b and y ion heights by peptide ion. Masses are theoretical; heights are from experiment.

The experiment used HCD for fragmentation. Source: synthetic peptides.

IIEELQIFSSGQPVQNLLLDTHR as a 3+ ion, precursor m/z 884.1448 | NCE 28
175.1190	13	y1
227.1754	52	b2
312.1779	7	y2
356.2180	24	b3
413.2256	22	y3
485.2606	63	b4
491.2774	2	y8++
528.2525	29	y4
555.3067	5	y9++
598.3447	25	b5
641.3365	27	y5
653.3673	60	y11++
717.3966	6	y12++
726.4033	36	b6
745.9073	11	y13++
754.4206	25	y6
789.4233	22	y14++
832.9394	44	y15++
839.4873	22	b7
867.5047	7	y7
906.4736	100	y16++
963.0156	49	y17++
981.5476	19	y8
986.5557	6	b8
1027.0449	43	y18++
1073.5878	3	b9
1083.5869	21	y19++
1109.6062	16	y9
1148.1083	15	y20++
1208.6746	4	y10
1212.6295	46	y21++
1217.6412	3	b11
1269.1715	6	y22++
1305.7274	49	y11
1345.6998	3	b12
1433.7859	2	y12
1490.8074	3	y13
1577.8395	3	y14
1664.8715	3	y15

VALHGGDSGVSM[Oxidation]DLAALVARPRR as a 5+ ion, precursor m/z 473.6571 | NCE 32
171.1128	8	b2
175.1190	31	y1
284.1969	1	b3
289.8594	1	y7+++
325.6665	2	b7++
328.2092	2	y5++
337.2174	3	y9+++
377.7434	6	y6++
397.6932	3	b9++
413.2544	3	y11+++
421.2558	6	b4
428.2728	2	y3
434.2854	12	y7++
462.2662	6	y12+++
469.8040	41	y8++
478.2773	1	b5
490.7434	2	b11++
491.2769	9	y13+++
505.3225	100	y9++
535.2987	2	b6
561.8646	39	y10++
619.3780	89	y11++
650.3256	9	b7
692.8957	11	y12++
736.4117	16	y13++
794.3792	42	b9
893.4476	9	b10
980.4796	2	b11

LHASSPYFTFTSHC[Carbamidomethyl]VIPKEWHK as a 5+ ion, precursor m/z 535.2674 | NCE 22
147.1128	9	y1
243.1344	3	y5+++
251.1503	4	b2
297.1557	39	b6++
322.1874	4	b3
378.6874	5	b7++
412.7243	6	y6++
452.2216	6	b8++
469.2664	2	y7++
470.2510	3	y3
496.2514	47	b5
502.7455	3	b9++
507.9259	11	y12+++
556.9487	29	y13+++
590.6312	69	y14+++
593.3042	19	b6
639.6541	100	y15+++
694.0085	16	y16+++
710.8613	13	y11++
756.3675	28	b7
761.3852	10	y12++
824.4413	6	y6
834.9194	7	y13++
885.4432	6	y14++
903.4359	4	b8

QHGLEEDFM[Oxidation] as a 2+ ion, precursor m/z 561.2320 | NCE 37
166.0532	100	y1
266.1248	10	b2
283.1401	1	b5++
313.1216	19	y2
323.1462	8	b3
405.1748	1	b7++
428.1486	1	y3
436.2303	3	b4
565.2729	5	b5
694.3155	3	b6
809.3424	4	b7
956.4108	2	b8

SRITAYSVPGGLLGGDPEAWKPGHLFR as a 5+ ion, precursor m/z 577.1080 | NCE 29
175.1190	7	y1
315.1795	3	y5++
322.1874	3	y2
363.7059	4	y6++
390.2060	7	b7++
427.7534	4	y7++
435.2714	4	y3
446.5753	100	y11+++
484.9176	6	y12+++
520.7931	14	y8++
522.9319	6	y14+++
529.3093	6	b5
545.2880	4	b11++
556.3116	21	y9++
560.6266	8	y15+++
598.3213	6	y16+++
620.8329	10	y10++
668.6865	63	y19+++
669.3593	99	y11++
692.3726	7	b6
719.3760	5	b21+++
726.4045	41	y6
755.3835	9	y13++
772.9070	13	b16++
779.4046	33	b7
783.8942	37	y14++
840.4363	15	y15++
854.4995	5	y7
878.4730	48	b8
925.4890	4	y17++
953.9998	5	y18++

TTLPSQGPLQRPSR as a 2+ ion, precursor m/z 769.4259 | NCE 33
175.1190	21	y1
203.1026	21	b2
359.2037	29	y3
563.3098	6	y10++
611.8362	100	y11++
668.3782	26	y12++
718.9020	6	y13++
910.5217	12	y8
1179.6481	12	b11
1222.6650	27	y11

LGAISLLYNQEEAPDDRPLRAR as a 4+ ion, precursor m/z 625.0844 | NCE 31
171.1128	84	b2
175.1190	23	y1
242.1499	95	b3
355.2340	13	b4
384.7512	35	y6++
442.2647	69	y7++
442.2660	69	b5
548.3045	16	y9++
556.2800	25	y14+++
583.8231	35	y10++
610.6345	58	y15+++
648.3292	86	y16+++
648.3444	86	y11++
686.0239	41	y17+++
712.8657	39	y12++
715.0345	100	y18+++
752.7292	28	y19+++
776.4083	19	y20+++
776.8950	36	y13++
795.4154	49	y21+++
833.9164	73	y14++
915.4481	56	y15++
971.9901	39	y16++
1072.0482	18	y18++

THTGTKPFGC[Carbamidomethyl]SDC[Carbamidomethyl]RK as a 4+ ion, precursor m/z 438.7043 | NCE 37
147.1128	12	y1
232.1259	22	y3++
239.1139	100	b2
333.1554	7	y5++
340.1616	8	b3
376.1638	7	y9+++
397.1830	9	b4
413.1707	11	y6++
441.6815	32	y7++
463.2446	59	y3
464.2378	10	b9++
515.2157	26	y8++
563.7421	25	y9++
578.2715	12	y4
665.3035	35	y5
825.3342	15	y6
882.3557	51	y7
1029.4241	29	y8
1126.4768	11	y9

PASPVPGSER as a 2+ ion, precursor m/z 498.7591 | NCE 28
169.0972	68	b2
175.1190	15	y1
256.1292	79	b3
273.1375	7	y5++
322.6718	3	y6++
371.1981	11	y7++
391.1936	5	y3
414.7141	33	y8++
452.2504	17	b5
545.2678	79	y5
644.3362	11	y6
693.3566	9	b8
741.3890	100	y7
828.4210	70	y8
899.4581	29	y9

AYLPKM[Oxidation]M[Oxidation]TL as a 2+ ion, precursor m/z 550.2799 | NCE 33
132.1019	4	y1
233.1496	4	y2
235.1077	100	b2
348.1918	6	b3
376.6877	17	y6++
380.1850	2	y3
433.2297	6	y7++
527.2204	9	y4
655.3154	7	y5
720.3749	1	b6
752.3681	65	y6
865.4521	10	y7
867.4103	1	b7
968.4580	1	b8

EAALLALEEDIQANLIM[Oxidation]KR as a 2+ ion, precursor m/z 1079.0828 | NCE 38
175.1190	22	y1
201.0870	29	b2
272.1241	100	b3
303.2139	10	y2
385.2082	49	b4
450.2493	10	y3
498.2922	21	b5
563.3334	5	y4
569.3293	26	b6
673.8585	2	y11++
676.4174	5	y5
682.4134	4	b7
738.3798	2	y12++
790.4604	10	y6
811.4560	2	b8
861.4975	10	y7
989.5561	15	y8
1055.5255	2	b10
1102.6401	13	y9
1217.6671	11	y10
1346.7097	12	y11
1475.7522	12	y12
1588.8363	8	y13
1659.8734	6	y14

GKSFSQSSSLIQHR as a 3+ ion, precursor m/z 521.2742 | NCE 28
156.5926	3	y2++
175.1190	15	y1
186.1237	35	b2
273.1557	4	b3
277.1639	10	y4++
312.1779	11	y2
333.7059	6	y5++
420.2242	4	b4
420.7379	7	y7++
440.2365	42	y3
464.2540	6	y8++
507.2562	5	b5
553.3205	37	y4
571.7993	19	y10++
635.3148	6	b6
645.3335	20	y11++
666.4045	13	y5
688.8495	100	y12++
722.3468	6	b7
753.4366	15	y6
840.4686	9	y7
896.4108	7	b9
927.5007	10	y8
1009.4949	7	b10

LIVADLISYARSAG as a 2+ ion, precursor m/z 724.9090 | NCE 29
147.0764	1	y2
227.1754	100	b2
234.1084	2	y3
326.2438	30	b3
390.2096	12	y4
397.2809	9	b4
461.2467	20	y5
512.3079	36	b5
608.3585	2	b11++
611.8250	2	y12++
624.3100	28	y6
625.3920	24	b6
651.8745	1	b12++
711.3420	99	y7
738.4760	5	b7
824.4261	63	y8
937.5101	28	y9
1052.5371	41	y10
1123.5742	52	y11
1215.7096	3	b11
1222.6426	56	y12
1335.7267	2	y13